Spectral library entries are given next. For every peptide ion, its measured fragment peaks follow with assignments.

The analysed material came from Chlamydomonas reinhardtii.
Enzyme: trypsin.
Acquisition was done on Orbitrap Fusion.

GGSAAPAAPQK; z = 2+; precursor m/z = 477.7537
145.175[0.07]
150.784[0.14]
173.486[0.20]
184.072[0.11] [b(3)-H2O]
188.693[0.07]
204.840[0.07]
210.087[0.10]
212.103[0.07]
214.995[0.07]
226.118[0.11] [internal PQ]
228.098[0.11]
247.920[0.07]
249.096[0.07]
254.195[0.07]
255.109[0.24] [b(4)-H2O]
293.017[0.07]
299.135[0.09]
306.179[0.16] [y(6)++]
316.161[0.10] [a(5)]
326.146[0.22] [b(5)-H2O]
329.780[0.07]
344.155[0.07] [b(5)]
347.056[0.07]
372.224[0.52] [y(3)]
378.898[0.07]
404.735[0.07]
434.631[0.07]
436.897[0.07]
443.261[0.14] [y(4)]
514.299[0.10] [y(5)]
520.856[0.07]
531.882[0.07]
544.604[0.07]
550.354[0.07]
602.702[0.07]
606.304[0.07]
611.351[1.00] [y(6)]
682.388[0.20] [y(7)]
724.480[0.07]
932.602[0.07]
Confidence in the match: secure

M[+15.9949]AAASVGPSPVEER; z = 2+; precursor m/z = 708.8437
150.790[0.05]
152.057[0.06]
175.119[0.07] [y(1)]
191.085[0.09] [a(2)]
198.087[0.05]
219.080[0.67] [b(2)]
226.119[0.06] [b(3)-CH4SO]
290.117[0.29] [b(3)]
297.156[0.05] [b(4)-CH4SO]
304.162[0.11] [y(2)]
334.533[0.05]
347.052[0.05]
348.002[0.05]
361.154[0.16] [b(4)]
423.728[0.06]
430.175[0.13] [b(5)-H2O]
430.506[0.05]
443.057[0.05]
448.186[0.05] [b(5)]
458.207[0.15]
515.059[0.05]
529.244[0.07] [b(6)-H2O]
547.255[0.08] [b(6)]
563.124[0.06]
592.184[0.05]
629.324[0.11] [y(5)]
642.189[0.05]
694.239[0.05]
700.387[0.05]
813.411[0.47] [y(7)]
870.431[1.00] [y(8)]
884.805[0.06]
969.048[0.07]
969.499[0.27] [y(9)]
1056.533[0.43] [y(10)]
1118.720[0.05]
1127.568[0.22] [y(11)]
1198.606[0.14] [y(12)]
1267.291[0.05]
1360.043[0.06]
Confidence in the match: secure

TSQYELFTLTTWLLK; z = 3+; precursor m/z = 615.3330
120.081[0.61] [imm. F]
150.783[0.13]
150.786[0.15]
159.091[0.17] [imm. W]
161.092[0.15] [a(2)]
187.144[0.31] [y(3)++]
215.139[0.13] [internal TL]
309.478[0.13]
349.707[0.13]
353.379[0.15]
371.172[0.21]
559.360[0.16] [y(4)]
597.023[0.20]
609.250[0.19] [b(5)]
660.407[0.37] [y(5)]
704.325[0.14] [b(6)-H2O]
722.337[0.14] [b(6)]
737.633[0.14]
740.361[0.13]
761.455[1.00] [y(6)]
874.540[0.27] [y(7)]
891.373[0.16]
952.438[0.14] [b(8)-H2O]
975.585[0.58] [y(8)]
1169.004[0.13]
1171.808[0.14]
1171.891[0.19]
1172.103[0.14]
1190.141[0.34]
1208.032[0.14]
1221.136[0.19]
1221.208[0.16]
1224.404[0.29]
1228.244[0.15]
1331.891[0.14]
1388.193[0.16]
1392.192[0.13]
1494.434[0.15]
1622.453[0.13]
1728.315[0.15]
Confidence in the match: secure

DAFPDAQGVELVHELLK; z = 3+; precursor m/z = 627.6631
120.081[0.88] [imm. F]
159.076[0.31] [a(2)]
187.071[0.19] [b(2)]
213.087[0.22] [internal PD]
236.709[0.09]
284.124[0.20] [internal PDA]
412.183[0.09] [internal PDAQ]
480.622[0.09]
502.322[0.13] [y(4)]
516.618[0.33] [y(14)+++]
565.976[0.16]
568.272[0.10] [internal PDAQGV]
639.383[0.15] [y(5)]
668.383[0.10] [y(12)++]
698.696[0.09]
725.898[0.15] [y(13)++]
738.452[0.11] [y(6)]
774.425[1.00] [y(14)++]
782.764[0.09]
798.482[0.12]
810.399[0.11]
847.957[0.12] [y(15)++]
952.397[0.10]
980.578[0.11] [y(8)]
1047.448[0.10]
1102.478[0.11]
1136.663[0.11] [y(10)]
1137.852[0.10]
1158.868[0.09]
1190.660[0.09]
1323.236[0.11]
1360.858[0.10]
1420.253[0.09]
1443.165[0.11]
1444.076[0.09]
1449.078[0.10]
1537.964[0.09]
1553.659[0.09]
1697.460[0.10]
1729.413[0.10]
Confidence in the match: secure